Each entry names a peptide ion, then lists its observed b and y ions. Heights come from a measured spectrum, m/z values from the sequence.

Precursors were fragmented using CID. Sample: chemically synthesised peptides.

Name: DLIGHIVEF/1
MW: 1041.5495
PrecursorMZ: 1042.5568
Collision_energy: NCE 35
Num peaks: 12
342.202 1 b3
394.197 1 y3
399.224 1 b4
507.281 1 y4
536.283 50 b5
644.340 5 y5
649.367 95 b6
701.362 16 y6
748.435 75 b7
814.446 9 y7
877.478 100 b8
927.530 8 y8

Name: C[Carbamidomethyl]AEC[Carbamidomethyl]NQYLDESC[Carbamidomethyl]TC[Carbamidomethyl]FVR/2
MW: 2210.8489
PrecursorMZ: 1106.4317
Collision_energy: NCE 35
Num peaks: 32
361.118 8 b3
421.256 6 y3
521.148 10 b4
529.723 1 y8++
581.286 22 y4
587.237 11 y9++
635.191 8 b5
682.334 26 y5
763.250 10 b6
789.340 5 y12++
842.365 36 y6
846.361 16 y13++
926.313 21 b7
926.377 21 y14++
929.397 65 y7
990.898 9 y15++
1026.416 3 y16++
1039.397 58 b8
1058.439 45 y8
1154.424 35 b9
1173.466 100 y9
1283.467 23 b10
1286.550 59 y10
1370.499 8 b11
1449.614 50 y11
1530.529 2 b12
1577.672 10 y12
1631.577 2 b13
1691.715 10 y13
1851.746 7 y14
1938.676 2 b15
1980.788 3 y15

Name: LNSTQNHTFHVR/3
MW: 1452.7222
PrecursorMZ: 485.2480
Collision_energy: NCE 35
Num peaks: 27
175.119 3 y1
206.127 1 y3++
228.134 47 b2
274.187 3 y2
279.661 1 y4++
315.166 8 b3
330.185 5 y5++
398.191 10 b7++
398.714 10 y6++
411.246 6 y3
448.715 5 b8++
455.736 16 y7++
519.765 30 y8++
544.273 1 b5
558.315 8 y4
570.289 75 y9++
590.778 3 b10++
640.313 3 b11++
658.315 1 b6
659.362 6 y5
670.826 100 y11++
795.374 2 b7
796.421 2 y6
896.422 1 b8
910.464 1 y7
1038.523 1 y8
1043.490 1 b9

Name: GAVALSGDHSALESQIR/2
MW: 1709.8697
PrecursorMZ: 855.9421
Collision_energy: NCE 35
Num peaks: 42
288.203 2 y2
299.171 7 b4
404.701 1 b9++
412.255 7 b5
416.262 4 y3
448.217 1 b10++
452.248 1 y8++
499.287 5 b6
503.294 43 y4
520.778 5 y9++
540.278 2 b12++
556.309 2 b7
578.291 1 y10++
604.799 1 b13++
606.802 6 y11++
632.336 31 y5
648.315 1 b14++
650.318 33 y12++
671.336 7 b8
706.860 36 y13++
712.344 1 b15++
742.379 42 y14++
745.420 28 y6
791.913 24 y15++
808.395 30 b9
816.457 34 y7
827.431 4 y16++
895.427 20 b10
903.489 65 y8
966.464 16 b11
1040.548 71 y9
1079.548 23 b12
1155.575 22 y10
1208.591 40 b13
1212.597 72 y11
1295.623 5 b14
1299.629 100 y12
1412.713 23 y13
1423.681 5 b15
1483.750 8 y14
1536.765 12 b16
1582.818 1 y15

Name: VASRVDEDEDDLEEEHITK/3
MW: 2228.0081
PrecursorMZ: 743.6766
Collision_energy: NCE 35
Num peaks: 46
248.160 15 y2
257.161 1 b5++
258.145 3 b3
314.177 2 y5++
361.245 15 y3
379.196 5 b7++
414.246 12 b4
436.709 2 b8++
443.219 2 y7++
498.303 37 y4
499.761 32 y8++
501.230 13 b9++
513.314 16 b5
557.275 27 y9++
558.744 8 b10++
616.257 44 b11++
627.346 49 y5
628.341 63 b6
672.799 18 b12++
679.310 22 y11++
736.823 5 y12++
737.321 2 b13++
756.389 76 y6
757.384 38 b7
801.344 2 y13++
801.842 20 b14++
858.858 3 y14++
866.363 9 b15++
872.411 49 b8
885.431 100 y7
908.392 4 y15++
934.893 60 b16++
991.435 65 b17++
998.515 21 y8
1001.453 19 b9
1041.958 18 b18++
1065.477 8 y18++
1113.542 15 y9
1116.480 31 b10
1228.569 9 y10
1231.507 54 b11
1344.591 12 b12
1357.612 2 y11
1473.634 5 b13
1602.677 2 b14
1731.719 4 b15

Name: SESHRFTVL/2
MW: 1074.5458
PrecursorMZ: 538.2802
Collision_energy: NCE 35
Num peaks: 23
217.082 6 b2
221.090 1 b4++
231.170 7 y2
299.141 1 b5++
304.114 2 b3
318.197 1 y5++
332.218 1 y3
372.675 4 b6++
386.727 8 y6++
423.199 37 b7++
430.243 43 y7++
441.173 5 b4
472.733 100 b8++
479.286 2 y4
494.764 2 y8++
597.274 9 b5
635.388 13 y5
744.342 6 b6
772.446 8 y6
845.390 14 b7
859.478 15 y7
944.458 5 b8
988.521 1 y8

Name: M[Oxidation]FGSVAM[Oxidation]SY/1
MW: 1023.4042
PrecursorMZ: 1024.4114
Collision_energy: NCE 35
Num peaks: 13
295.111 10 b2
352.133 29 b3
416.149 26 y3
439.165 14 b4
487.186 41 y4
538.233 47 b5
586.254 47 y5
609.270 59 b6
673.286 24 y6
730.308 90 y7
756.305 93 b7
843.338 100 b8
877.376 11 y8

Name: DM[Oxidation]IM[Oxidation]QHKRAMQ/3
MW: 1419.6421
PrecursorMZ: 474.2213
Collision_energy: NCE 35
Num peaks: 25
147.076 4 y1
253.131 1 y4++
263.070 16 b2
278.117 1 y2
317.179 2 y5++
349.154 1 y3
376.154 5 b3
385.708 7 y6++
394.657 2 b6++
449.737 6 y7++
458.704 7 b7++
505.255 5 y4
523.189 35 b4
523.255 35 y8++
572.273 4 b9++
579.797 100 y9++
633.350 3 y5
637.794 27 b10++
651.248 1 b5
653.315 3 y10++
770.409 1 y6
788.307 1 b6
898.468 1 y7
916.402 1 b7
1045.503 1 y8